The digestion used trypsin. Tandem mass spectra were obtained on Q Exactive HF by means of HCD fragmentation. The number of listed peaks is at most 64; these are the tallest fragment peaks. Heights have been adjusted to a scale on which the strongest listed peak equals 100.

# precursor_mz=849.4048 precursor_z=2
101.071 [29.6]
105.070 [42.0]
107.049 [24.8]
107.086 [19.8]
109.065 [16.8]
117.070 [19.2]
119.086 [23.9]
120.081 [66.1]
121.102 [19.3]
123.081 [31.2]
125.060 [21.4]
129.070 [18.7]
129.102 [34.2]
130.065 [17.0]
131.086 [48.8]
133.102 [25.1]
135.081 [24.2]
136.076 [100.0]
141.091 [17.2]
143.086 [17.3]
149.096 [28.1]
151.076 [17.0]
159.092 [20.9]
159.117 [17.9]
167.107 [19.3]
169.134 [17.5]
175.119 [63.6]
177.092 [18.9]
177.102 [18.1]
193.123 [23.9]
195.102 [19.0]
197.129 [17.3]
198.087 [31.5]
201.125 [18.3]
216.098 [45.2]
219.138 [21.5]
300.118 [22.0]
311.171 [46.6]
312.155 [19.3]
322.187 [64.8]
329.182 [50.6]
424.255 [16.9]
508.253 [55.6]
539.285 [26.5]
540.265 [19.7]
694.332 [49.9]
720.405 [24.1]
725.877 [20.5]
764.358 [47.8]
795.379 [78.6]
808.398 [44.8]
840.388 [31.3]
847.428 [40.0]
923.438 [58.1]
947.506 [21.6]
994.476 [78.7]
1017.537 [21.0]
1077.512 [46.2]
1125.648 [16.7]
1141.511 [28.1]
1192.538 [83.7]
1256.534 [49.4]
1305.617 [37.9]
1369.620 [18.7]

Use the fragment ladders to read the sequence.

Taking the precursor at m/z 849.4048 with its charge of 2+, we get a neutral mass of 1696.795 Da.

y ladder as read from the C-terminus, with water plus a proton (19.018) as the base:
y1 175.119: +156.101 = R
y2 322.187: +147.068 = F
y 508.253: +186.066 = a gap that could be W, or A + D, or E + G
y 694.332: +186.079 = W
y 795.379: +101.047 = T
y 923.438: +128.059 = Q
y 994.476: +71.038 = A
y 1141.511: +147.035 = M(+15.99)
y 1256.534: +115.023 = D
y 1369.620: +113.086 = L/I
The gap from the last y ion to the whole peptide (MH+) is 328.18, which corresponds to residues left unassigned

b ladder from the N-terminus, baseline proton = 1.007:
b2 216.098: +215.091 = a gap that could be N + T, or Q + S
b3 329.182: +113.084 = L/I

Combined: [gap 215.091]LLDM[Oxidation]AQTW[gap 186.066]FR. These steps give only the mass of each gap. Each L may be isoleucine.

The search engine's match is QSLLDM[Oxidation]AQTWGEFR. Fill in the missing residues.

- QS: calculated 215.091, observed 215.091
- GE: calculated 186.064, observed 186.066
Calculated mass 1696.788 Da; observed 1696.795 Da.

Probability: 99%
Annotated peaks: 1192.538: y10-CH4SO | 994.476: y8 | 795.379: y6 | 120.081: immonium F | 322.187: y2 | 175.119: y1 | 923.438: y7 | 508.253: y4 | 329.182: b3 | 694.332: y5 | 1256.534: y10 | 311.171: b3-H2O | 1077.512: y9-CH4SO | 216.098: b2 | 1305.617: y11-CH4SO | 198.087: b2-H2O | 101.071: a1 | 1141.511: y9 | 539.285: b5-H2O | 159.092: immonium W | 540.265: b5-NH3 | 312.155: b3-NH3 | 1369.620: y11 | 201.125: int. SL | 424.255: b4-H2O